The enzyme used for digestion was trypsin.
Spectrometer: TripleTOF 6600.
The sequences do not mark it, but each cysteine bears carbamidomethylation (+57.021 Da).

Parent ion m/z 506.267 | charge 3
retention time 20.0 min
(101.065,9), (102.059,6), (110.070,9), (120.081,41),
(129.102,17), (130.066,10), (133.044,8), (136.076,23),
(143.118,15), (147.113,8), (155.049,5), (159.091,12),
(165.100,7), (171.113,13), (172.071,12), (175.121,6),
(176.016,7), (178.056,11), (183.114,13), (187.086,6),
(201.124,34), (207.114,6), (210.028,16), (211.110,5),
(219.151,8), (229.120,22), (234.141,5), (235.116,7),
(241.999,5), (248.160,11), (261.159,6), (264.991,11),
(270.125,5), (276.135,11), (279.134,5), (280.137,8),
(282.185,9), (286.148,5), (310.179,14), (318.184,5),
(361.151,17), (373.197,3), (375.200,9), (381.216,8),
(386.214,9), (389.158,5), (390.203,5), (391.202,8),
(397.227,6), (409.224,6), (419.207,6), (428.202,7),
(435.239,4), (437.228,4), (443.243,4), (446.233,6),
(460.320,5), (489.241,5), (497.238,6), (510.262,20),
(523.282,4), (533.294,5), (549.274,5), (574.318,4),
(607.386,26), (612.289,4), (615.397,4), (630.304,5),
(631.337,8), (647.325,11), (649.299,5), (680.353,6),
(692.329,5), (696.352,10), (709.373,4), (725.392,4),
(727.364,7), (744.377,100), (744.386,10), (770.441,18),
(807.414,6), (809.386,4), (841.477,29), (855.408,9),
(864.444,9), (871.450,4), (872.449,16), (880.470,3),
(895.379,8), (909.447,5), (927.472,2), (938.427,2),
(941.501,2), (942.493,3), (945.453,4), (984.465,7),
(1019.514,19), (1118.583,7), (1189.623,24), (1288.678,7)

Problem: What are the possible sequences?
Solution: EVVAVFQPHTFSR
P(correct): 99%

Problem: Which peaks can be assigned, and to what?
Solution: y6 at 744.377, immonium F at 120.081, a2 at 201.124, y10 at 1189.623, b2 at 229.120, y8 at 1019.514, y7 at 872.449, b3-H2O at 310.179, y5 at 647.325, immonium H at 110.070, y7-NH3 at 855.408, b4-H2O at 381.216, y9 at 1118.583, y11 at 1288.678, y6-NH3 at 727.364, y3 at 409.224, y1 at 175.121, b2-H2O at 211.110, int(AVF) at 318.184, y5-NH3 at 630.304

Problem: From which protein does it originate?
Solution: UDP-N-acetylmuramate--L-alanine ligase (murC, A0A9X6U075), residues 335 to 347.

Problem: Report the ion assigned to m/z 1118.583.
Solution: m/z 1118.583 is due to y9, that is, the last 9 residues (VFQPHTFSR), charge 1+.

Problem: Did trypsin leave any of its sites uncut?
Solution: No, none.